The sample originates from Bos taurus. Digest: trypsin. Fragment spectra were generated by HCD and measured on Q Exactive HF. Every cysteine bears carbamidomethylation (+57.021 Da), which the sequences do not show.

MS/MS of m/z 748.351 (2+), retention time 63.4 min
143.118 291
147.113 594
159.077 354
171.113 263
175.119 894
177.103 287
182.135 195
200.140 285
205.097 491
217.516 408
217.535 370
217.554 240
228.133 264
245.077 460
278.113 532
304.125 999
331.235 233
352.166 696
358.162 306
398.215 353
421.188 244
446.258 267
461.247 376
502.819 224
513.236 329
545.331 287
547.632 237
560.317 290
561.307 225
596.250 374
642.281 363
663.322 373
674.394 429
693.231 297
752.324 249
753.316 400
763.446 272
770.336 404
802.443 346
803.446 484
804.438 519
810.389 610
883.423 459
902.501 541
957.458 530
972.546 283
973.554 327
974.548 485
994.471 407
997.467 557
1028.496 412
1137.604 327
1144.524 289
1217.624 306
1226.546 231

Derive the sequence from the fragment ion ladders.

Precursor m/z 748.351, charge 2+, neutral mass 1494.687 Da.

y ladder as read from the C-terminus, with water plus a proton (19.018) as the base:
y1 147.113: +128.095 = K
y3 398.215: +251.102 = a gap, perhaps H + N
y4 513.236: +115.021 = D
y5 642.281: +129.045 = E
y6 770.336: +128.055 = Q
y7 883.423: +113.087 = L/I
y8 997.467: +114.044 = N
y9 1144.524: +147.057 = F
The gap from the last y ion to the whole peptide (MH+) is 351.17, which corresponds to an unresolved gap

b ions in order from the N-terminus, measured from a proton (1.007):
b2 205.097: +204.090 = a gap, perhaps F + G
b3 352.166: +147.069 = F

Together the steps give (204.090 Da)FFNLQED(251.102 Da)K, with each open stretch written as its mass. I and L are not distinguished.

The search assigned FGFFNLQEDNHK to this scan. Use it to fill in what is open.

204.090: FG, 204.090 by calculation
251.102: NH, 251.102 by calculation
Whole peptide: calculated 1494.689 Da, measured 1494.687.

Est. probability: 0.99
Annotated peaks:
y1	147.113
y3	398.215
y4	513.236
y5	642.281
y6	770.336
y7	883.423
y8	997.467
y9	1144.524
b2	205.097
b3	352.166
y6-H2O	752.324
y6-NH3	753.316
b5-NH3	596.250
a2	177.103